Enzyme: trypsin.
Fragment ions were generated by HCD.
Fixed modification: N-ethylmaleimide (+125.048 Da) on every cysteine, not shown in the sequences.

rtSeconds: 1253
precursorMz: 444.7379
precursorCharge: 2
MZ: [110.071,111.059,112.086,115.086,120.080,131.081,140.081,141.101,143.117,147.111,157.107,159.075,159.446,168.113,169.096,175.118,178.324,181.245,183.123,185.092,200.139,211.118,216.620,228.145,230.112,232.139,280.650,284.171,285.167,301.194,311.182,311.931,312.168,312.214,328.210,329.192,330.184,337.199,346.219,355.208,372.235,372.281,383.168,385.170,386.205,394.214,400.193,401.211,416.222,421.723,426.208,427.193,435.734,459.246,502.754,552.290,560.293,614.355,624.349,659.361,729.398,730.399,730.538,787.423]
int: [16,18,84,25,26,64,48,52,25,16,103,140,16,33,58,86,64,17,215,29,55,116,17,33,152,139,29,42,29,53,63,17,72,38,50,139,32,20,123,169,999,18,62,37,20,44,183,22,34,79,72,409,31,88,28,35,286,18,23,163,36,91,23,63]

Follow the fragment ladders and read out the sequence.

With m/z 444.7379 and charge 2+, the precursor has a neutral mass of 887.461 Da.

We read the y series from the C-terminus, starting from water plus a proton (19.018):
y1 175.118: +156.100 = R
y3 459.246: +284.128 = tentatively F + H, order unknown
y4 560.293: +101.047 = T
y5 659.361: +99.068 = V
y6 730.399: +71.038 = A
y7 787.423: +57.024 = G
From the end of the y ladder to the whole peptide (MH+): 101.05 = T

b series, N-terminal end first, starting from the mass of a proton (1.007):
b2 159.075: +158.068 = tentatively A + S, or G + T, order unknown
b3 230.112: +71.037 = A

What the steps support is TGAVT(284.128 Da)R; they leave the rest open.

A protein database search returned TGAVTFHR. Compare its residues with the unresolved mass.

Gap 284.128 -> FH (284.127)
The whole peptide comes to 887.461 Da, against 887.461 measured.

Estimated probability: 99%
Peak identities: 175.118 y1, 459.246 y3, 560.293 y4, 280.650 y4(2+), 659.361 y5, 330.184 y5(2+), 730.399 y6, 787.423 y7, 394.214 y7(2+), 159.075 b2, 230.112 b3, 157.107 y1-H2O, 131.081 a2, 435.734 precursor-H2O(2+), 110.071 imm H, 112.086 imm R-NH3, 120.080 imm F